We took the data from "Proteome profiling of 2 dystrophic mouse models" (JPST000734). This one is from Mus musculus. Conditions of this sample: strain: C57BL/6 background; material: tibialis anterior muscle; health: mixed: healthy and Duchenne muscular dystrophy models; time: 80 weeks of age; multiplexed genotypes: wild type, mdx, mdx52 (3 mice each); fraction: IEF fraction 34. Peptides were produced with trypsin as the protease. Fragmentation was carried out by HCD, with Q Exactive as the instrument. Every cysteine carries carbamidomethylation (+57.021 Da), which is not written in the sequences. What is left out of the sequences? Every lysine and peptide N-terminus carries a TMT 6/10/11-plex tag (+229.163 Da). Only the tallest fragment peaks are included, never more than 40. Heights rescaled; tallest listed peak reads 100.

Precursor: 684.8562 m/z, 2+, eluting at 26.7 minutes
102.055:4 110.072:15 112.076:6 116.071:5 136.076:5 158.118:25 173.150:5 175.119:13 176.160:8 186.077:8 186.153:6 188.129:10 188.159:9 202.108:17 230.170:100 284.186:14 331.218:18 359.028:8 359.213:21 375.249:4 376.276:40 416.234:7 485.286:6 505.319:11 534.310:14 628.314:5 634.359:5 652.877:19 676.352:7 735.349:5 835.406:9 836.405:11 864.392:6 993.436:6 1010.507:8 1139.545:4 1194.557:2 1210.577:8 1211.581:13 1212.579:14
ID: EGTW[+31.9898]EEK (prob. 0.90)
Molecular formula: C54[13C]8H95N11[15N]2O21; Calculated monoisotopic mass: 1367.6975 Da; Mass error: +0.3 ppm; Cleavages seen: 5 of 6; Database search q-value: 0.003; Organism: Mus musculus; Residues the ladder does not order: T3-W4
Ion assignments: 376.276 (y1+); 505.319 (y2+); 634.359 (y3+); 1010.507 (y6+); 359.213 (b1+); 416.234 (b2+); 735.349 (b4+); 864.392 (b5+); 993.436 (b6+); 835.406 (y4-NH3+); 331.218 (a1+); 836.405 (a5+); 102.055 (immonium E); 230.170 (whole tag)